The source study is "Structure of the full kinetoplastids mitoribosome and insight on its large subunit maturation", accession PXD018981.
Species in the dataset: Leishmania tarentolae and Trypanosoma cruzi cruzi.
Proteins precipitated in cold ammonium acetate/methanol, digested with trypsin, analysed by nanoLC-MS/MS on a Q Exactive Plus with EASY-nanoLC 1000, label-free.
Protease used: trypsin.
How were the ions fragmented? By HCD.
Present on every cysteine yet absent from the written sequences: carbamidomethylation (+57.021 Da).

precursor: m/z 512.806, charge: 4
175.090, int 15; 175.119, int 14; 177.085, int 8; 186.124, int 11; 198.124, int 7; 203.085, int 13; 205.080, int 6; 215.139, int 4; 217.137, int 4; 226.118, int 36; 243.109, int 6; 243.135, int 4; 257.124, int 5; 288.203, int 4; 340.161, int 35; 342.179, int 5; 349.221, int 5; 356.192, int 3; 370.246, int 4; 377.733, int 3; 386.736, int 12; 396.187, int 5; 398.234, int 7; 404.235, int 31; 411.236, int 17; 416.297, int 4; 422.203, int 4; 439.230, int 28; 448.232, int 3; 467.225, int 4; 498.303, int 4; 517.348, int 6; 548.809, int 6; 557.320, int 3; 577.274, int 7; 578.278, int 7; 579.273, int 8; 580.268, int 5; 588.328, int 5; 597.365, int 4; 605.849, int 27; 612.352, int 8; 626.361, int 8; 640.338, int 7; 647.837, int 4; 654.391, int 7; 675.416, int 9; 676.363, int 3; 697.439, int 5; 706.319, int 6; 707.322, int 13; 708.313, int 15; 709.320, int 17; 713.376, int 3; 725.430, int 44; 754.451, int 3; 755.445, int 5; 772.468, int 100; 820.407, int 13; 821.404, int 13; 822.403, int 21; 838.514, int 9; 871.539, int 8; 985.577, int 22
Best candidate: IKQVGAGAIPQNVPGTTKLR 0.99
Modified residues: none
Molecular formula: C90H158N28O26
Backbone bonds with an ion: 14 of 19
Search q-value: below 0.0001
From protein: Uncharacterized protein (LtaPh_3549900, A0A640KU21)
Measured neutral mass: 2047.195 Da
Order taken from the database: I1-Q3, V4-A6, G15-T16
Assigned peaks:
175.12 y1
198.12 int. PQ-CO
226.12 int. PQ
243.11 int. QN
257.12 int. GAGA
288.20 y2
340.16 int. PQN
342.18 int. QNV
356.19 int. QVGA
370.25 b3
377.73 y7-H2O^2
386.74 y7^2
404.24 y11^3
416.30 y3
439.23 int. PQNV
517.35 y4
548.81 y10-NH3^2
557.32 y10^2
597.37 b6
605.85 y11^2
654.39 b7
675.42 y6
697.44 a8
725.43 b8
754.45 y7-H2O
755.45 y7-NH3
772.47 y7
838.51 b9
871.54 y8
985.58 y9